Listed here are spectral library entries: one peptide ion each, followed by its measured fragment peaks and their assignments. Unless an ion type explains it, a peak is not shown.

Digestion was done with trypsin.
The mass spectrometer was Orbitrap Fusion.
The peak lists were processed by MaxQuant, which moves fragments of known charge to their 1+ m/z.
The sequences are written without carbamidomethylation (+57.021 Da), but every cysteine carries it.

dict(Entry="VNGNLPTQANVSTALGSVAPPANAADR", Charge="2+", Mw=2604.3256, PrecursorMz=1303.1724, msms=[(175.119, 7, "y1"), (214.119, 3, "b2"), (271.141, 2, "b3"), (286.116, 3, "int. NGN"), (290.147, 2, "y2"), (309.156, 2, "int. PTQ-H2O"), (327.165, 4, "int. PTQ"), (361.183, 3, "y3"), (368.154, 2, "b4-NH3"), (385.182, 5, "b4"), (399.197, 6, "int. NGNL"), (432.222, 2, "y4"), (470.271, 4, "a5"), (481.243, 6, "b5-NH3"), (498.267, 5, "b5"), (512.247, 4, "int. PTQAN"), (546.260, 4, "y5"), (611.313, 10, "y13-NH3²⁺"), (714.351, 6, "y7"), (794.369, 4, "y8-NH3"), (811.405, 100, "y8"), (882.441, 35, "y9"), (895.455, 3, "b9"), (981.504, 5, "y10"), (1068.534, 4, "y11"), (1108.568, 2, "b11"), (1125.569, 19, "y12"), (1238.653, 14, "y13"), (1309.673, 5, "y14"), (1410.716, 5, "y15"), (1497.766, 13, "y16"), (1781.891, 6, "y19"), (2108.037, 9, "y22")])
Reliability: 0.99

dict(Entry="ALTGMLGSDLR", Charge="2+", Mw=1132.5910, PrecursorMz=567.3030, msms=[(104.053, 45, "imm. M"), (157.133, 74, "a2"), (175.119, 35, "y1"), (185.128, 40, "b2"), (268.166, 9, "b3-H2O"), (288.203, 100, "y2"), (325.188, 15, "b4-H2O"), (490.264, 10, "y4"), (547.285, 69, "y5"), (660.368, 51, "y6"), (791.402, 18, "y7"), (848.425, 33, "y8"), (949.475, 35, "y9")])
Reliability: 0.99